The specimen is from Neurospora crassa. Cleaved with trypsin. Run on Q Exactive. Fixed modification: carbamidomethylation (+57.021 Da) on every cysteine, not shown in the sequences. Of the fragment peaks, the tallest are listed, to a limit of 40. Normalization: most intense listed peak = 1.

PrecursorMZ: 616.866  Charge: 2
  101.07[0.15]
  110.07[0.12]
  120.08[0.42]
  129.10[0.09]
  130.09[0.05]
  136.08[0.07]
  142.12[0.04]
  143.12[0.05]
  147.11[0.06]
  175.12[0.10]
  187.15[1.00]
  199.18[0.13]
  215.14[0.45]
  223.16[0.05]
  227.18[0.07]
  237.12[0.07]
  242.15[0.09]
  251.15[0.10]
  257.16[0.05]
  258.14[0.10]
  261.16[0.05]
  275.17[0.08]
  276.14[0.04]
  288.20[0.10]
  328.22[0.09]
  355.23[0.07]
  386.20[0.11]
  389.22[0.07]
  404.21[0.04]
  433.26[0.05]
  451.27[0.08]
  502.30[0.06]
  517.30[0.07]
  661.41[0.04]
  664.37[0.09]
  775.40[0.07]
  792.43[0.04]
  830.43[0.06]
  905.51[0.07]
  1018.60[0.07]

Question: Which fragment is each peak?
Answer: 147.11 (y1); 275.17 (y2); 404.21 (y3); 517.30 (y4); 664.37 (y5); 792.43 (y6); 905.51 (y7); 1018.60 (y8); 215.14 (b2); 328.22 (b3); 129.10 (y1-18); 130.09 (y1-17); 257.16 (y2-18); 258.14 (y2-17); 386.20 (y3-18); 775.40 (y6-17); 187.15 (a2); 199.18 (internal IL-28); 227.18 (internal IL); 242.15 (internal LQ); 261.16 (internal FL); 276.14 (internal QF); 355.23 (internal LLQ); 389.22 (internal LQF); 502.30 (internal LLQF); 101.07 (imm Q); 120.08 (imm F)

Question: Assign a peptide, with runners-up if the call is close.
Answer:
1) TILLQFLEQK (confident)

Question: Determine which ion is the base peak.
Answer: mz=187.15; ion=a2; description=the first 2 residues (TI), charge 1+, minus CO

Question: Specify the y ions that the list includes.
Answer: y1, y2, y3, y4, y5, y6, y7 and y8.

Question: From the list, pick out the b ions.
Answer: b2 and b3.

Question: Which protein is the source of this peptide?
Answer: Vesicle-mediated transporter (NCU01878, Q7SHC8), residues 1091 to 1100.